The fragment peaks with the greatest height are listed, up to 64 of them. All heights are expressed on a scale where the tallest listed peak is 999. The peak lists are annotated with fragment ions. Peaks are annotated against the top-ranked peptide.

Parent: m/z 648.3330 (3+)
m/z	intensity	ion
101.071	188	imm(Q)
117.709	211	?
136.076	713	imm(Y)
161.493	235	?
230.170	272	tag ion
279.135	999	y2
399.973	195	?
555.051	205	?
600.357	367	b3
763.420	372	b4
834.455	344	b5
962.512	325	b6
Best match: (tmt)-LQEYAQTTSQALTPY 0.90
Elemental formula: C84[13C]4H136N19[15N]O29 | Mass error: -5.9 ppm | Intensity explained: 81% | Backbone bonds with an ion: 5 of 14 | Protein's organism: Danio rerio | Observed mass: 1941.977 Da | Order not fixed by the main ion series: L1-E3, T7-T13, P14-Y15

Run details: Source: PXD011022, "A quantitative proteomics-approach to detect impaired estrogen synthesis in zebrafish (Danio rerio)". The sample originates from Danio rerio. Experimental condition: material: liver; time: 21 days exposure. Proteins were digested with trypsin. The mass spectrometer used for acquisition was Q Exactive.